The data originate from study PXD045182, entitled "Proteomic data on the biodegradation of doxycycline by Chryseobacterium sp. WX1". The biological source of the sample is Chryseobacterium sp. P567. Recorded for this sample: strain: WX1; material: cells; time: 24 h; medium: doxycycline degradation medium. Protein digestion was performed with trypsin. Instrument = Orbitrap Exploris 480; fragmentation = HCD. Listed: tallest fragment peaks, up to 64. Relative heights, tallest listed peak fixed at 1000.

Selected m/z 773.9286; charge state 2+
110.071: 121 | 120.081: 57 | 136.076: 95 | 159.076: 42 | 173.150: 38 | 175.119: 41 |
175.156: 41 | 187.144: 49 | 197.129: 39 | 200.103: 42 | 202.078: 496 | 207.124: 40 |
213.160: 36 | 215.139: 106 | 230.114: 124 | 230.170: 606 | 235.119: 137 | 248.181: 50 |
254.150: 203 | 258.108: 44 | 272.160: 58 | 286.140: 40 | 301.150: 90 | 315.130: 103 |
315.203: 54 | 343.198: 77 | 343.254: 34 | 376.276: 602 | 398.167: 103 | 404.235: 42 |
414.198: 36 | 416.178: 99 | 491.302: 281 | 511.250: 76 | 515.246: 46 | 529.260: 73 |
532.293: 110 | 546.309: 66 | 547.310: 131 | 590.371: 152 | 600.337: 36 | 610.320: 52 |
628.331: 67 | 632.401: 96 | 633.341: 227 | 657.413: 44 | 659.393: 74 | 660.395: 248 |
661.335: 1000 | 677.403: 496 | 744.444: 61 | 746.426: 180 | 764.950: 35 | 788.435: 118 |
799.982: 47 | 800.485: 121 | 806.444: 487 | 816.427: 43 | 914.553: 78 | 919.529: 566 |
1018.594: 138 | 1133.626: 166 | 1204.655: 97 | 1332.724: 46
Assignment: LTGAADVLESVDK(tmt) (confidence 99%)
Molecular formula: C64[13C]4H116N15[15N]O24
Mass error: -1.7 ppm
Intensity explained: 57%
Measured neutral mass: 1545.843 Da
Interpreted peaks: 376.276: y1; 491.302: y2; 590.371: y3; 677.403: y4; 806.444: y5; 919.529: y6; 1018.594: y7; 1133.626: y8; 1204.655: y9; 1332.724: y11; 215.139: b2; 272.160: b3; 343.198: b4; 529.260: b6; 628.331: b7; 659.393: y4-H2O; 788.435: y5-H2O; 197.129: b2-H2O; 254.150: b3-H2O; 511.250: b6-H2O; 610.320: b7-H2O; 187.144: a2; 315.203: a4; 600.337: a7; 159.076: internal-TG; 200.103: internal-GAA; 213.160: internal-VL; 230.114: internal-TGA; 258.108: internal-AAD; 286.140: internal-ADV; 301.150: internal-TGAA; 315.130: internal-GAAD; 230.170: whole tag